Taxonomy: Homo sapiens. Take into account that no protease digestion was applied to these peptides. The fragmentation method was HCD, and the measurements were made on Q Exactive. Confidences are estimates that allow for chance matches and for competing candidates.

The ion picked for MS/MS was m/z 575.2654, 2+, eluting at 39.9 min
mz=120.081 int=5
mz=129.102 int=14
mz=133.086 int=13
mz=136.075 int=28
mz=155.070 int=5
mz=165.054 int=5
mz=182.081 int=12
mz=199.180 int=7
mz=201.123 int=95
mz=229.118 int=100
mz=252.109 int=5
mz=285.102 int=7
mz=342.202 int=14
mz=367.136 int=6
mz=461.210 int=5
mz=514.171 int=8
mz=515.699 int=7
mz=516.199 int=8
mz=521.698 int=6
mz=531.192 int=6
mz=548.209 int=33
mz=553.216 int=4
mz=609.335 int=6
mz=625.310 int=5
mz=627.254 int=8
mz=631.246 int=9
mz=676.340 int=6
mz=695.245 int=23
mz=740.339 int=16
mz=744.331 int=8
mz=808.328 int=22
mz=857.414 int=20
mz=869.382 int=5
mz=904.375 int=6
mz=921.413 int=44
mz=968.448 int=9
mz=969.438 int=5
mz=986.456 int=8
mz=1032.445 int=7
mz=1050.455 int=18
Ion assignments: b2 = 229.118 | a2 = 201.123 | y7 = 921.413 | y4 = 548.209 | immonium Y = 136.075 | y5 = 695.245 | y6 = 808.328 | y7-CH4SO = 857.414 | y8 = 1050.455 | b3 = 342.202 | y1 = 182.081 | y5-CH4SO = 631.246 | b8 = 968.448 | y6-CH4SO = 744.331 | y8-CH4SO = 986.456 | int(M[+15.9949]HND) = 514.171 | int(M[+15.9949]H) = 285.102 | y8-H2O = 1032.445 | int(HND) = 367.136 | int(HN) = 252.109 | y7²⁺ = 461.210
Leading candidate: VELLM[+15.9949]HNDY
Confidence: 99%
Mods: oxidation on M5 | Molecular formula: C50H76N12O17S | Error: -0.8 ppm | Intensity explained: 78% | Bond coverage: 6 of 8 | Observed mass: 1148.516 Da